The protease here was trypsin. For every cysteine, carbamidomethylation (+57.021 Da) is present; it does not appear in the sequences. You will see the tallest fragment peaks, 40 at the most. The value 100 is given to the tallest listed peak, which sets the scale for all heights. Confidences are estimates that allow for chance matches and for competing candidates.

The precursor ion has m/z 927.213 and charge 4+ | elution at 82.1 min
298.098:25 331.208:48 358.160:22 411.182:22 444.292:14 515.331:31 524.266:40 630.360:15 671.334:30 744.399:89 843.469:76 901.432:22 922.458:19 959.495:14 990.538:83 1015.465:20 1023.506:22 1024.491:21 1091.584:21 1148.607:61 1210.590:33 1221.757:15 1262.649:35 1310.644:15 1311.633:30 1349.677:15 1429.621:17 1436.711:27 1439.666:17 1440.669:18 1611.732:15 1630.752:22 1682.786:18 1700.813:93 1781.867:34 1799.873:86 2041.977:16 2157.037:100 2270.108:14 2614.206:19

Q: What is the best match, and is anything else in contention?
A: HCIIFTENKGNDTVAVLEDLSSNGTFVNDAIVGR
Assignment confidence: almost certain, 99%

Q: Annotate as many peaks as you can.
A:
- 298.10: b2
- 331.21: y3
- 358.16: int(LED)
- 411.18: b3
- 444.29: y4
- 515.33: y5
- 524.27: b4
- 630.36: y6
- 671.33: b5
- 744.40: y7
- 843.47: y8
- 901.43: b7
- 990.54: y9
- 1015.47: b8
- 1091.58: y10
- 1148.61: y11
- 1262.65: y12
- 1349.68: y13
- 1436.71: y14
- 1682.79: b15-H2O
- 1700.81: b15
- 1781.87: b16-H2O
- 1799.87: b16
- 2157.04: b19
- 2270.11: b20